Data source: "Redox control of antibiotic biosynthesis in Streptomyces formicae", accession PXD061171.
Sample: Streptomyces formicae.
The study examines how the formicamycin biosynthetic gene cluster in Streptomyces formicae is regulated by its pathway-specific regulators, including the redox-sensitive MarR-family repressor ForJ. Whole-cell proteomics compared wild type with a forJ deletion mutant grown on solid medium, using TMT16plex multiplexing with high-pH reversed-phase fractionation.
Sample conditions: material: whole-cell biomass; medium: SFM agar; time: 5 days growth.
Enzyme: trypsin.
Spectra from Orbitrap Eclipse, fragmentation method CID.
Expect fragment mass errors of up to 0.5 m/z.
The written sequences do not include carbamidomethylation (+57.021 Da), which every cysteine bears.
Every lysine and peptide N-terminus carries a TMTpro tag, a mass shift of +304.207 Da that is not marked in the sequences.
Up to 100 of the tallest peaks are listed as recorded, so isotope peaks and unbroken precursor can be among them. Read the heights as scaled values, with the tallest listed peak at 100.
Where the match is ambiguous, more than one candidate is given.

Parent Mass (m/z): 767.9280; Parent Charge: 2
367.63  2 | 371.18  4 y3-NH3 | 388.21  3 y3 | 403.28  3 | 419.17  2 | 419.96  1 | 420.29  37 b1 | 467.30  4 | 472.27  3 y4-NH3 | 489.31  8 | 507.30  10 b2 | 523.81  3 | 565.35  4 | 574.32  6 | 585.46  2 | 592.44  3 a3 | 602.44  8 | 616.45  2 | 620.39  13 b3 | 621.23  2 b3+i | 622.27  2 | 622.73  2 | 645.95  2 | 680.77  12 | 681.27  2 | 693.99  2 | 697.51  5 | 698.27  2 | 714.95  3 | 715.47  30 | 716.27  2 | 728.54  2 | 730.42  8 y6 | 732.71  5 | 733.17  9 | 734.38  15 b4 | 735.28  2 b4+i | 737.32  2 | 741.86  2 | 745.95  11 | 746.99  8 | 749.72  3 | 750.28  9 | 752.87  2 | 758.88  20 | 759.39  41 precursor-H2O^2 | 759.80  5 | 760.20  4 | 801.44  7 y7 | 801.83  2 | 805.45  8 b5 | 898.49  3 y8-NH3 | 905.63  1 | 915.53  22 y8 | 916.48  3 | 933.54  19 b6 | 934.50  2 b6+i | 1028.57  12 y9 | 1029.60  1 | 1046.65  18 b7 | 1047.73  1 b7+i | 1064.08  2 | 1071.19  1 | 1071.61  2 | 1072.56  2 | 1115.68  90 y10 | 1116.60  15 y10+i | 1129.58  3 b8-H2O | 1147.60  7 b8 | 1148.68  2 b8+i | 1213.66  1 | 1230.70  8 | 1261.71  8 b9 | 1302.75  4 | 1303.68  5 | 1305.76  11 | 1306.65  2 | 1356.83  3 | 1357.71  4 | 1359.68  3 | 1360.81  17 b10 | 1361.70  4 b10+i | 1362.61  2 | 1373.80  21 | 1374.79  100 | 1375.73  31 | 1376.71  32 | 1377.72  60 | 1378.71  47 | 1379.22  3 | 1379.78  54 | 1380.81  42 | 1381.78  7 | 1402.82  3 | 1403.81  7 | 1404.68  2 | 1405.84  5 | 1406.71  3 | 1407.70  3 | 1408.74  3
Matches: {"DSINAQLTNVR": "high"}
Calculated monoisotopic mass: 1533.8436 Da; Precursor mass error: -1.4 ppm; Explained intensity: 36%; Bond coverage: 10 of 10; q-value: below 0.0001; Precursor neutral mass: 1533.841 Da